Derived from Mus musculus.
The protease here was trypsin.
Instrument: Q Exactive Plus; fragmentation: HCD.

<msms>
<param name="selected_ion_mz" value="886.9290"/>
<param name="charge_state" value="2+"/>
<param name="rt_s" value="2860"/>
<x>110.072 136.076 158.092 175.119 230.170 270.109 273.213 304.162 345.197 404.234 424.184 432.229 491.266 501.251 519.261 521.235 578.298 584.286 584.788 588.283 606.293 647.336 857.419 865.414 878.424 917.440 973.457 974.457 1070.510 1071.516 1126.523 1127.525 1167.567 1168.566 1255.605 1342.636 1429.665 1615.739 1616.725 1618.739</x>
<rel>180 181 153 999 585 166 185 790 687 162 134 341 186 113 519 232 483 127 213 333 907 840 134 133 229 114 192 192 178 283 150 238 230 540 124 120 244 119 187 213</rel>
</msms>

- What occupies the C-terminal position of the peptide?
  Arginine [R].

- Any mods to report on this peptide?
  The answer is yes: a TMT 6/10/11-plex tag on the N-terminus.

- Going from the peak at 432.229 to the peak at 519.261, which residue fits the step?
  A difference of 87.032 is observed; it matches serine (S), residue mass 87.032.

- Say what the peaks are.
  175.12  y1+ +R
304.16  y2+ +E
647.34  y5+ +LTE
973.46  y9+
1070.51  y10+ +P
1167.57  y11+ +P
584.29  y11++
345.20  b1+ +[TMT6plex]-D
432.23  b2+ +S
519.26  b3+ +S
606.29  b4+ +S
857.42  b7+ +PPG
1126.52  b10+ +PGD
158.09  y1-NH3+
501.25  b3-H2O+
588.28  b4-H2O+
404.23  a2+
491.27  a3+
578.30  a4+
270.11  int PGD
424.18  int PGPGD
521.24  int PPGPGD
230.17  tag ion
974.46  y9+ isotope

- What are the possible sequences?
  #1 [TMT6plex]-DSSSPPGPGDLTEER 0.99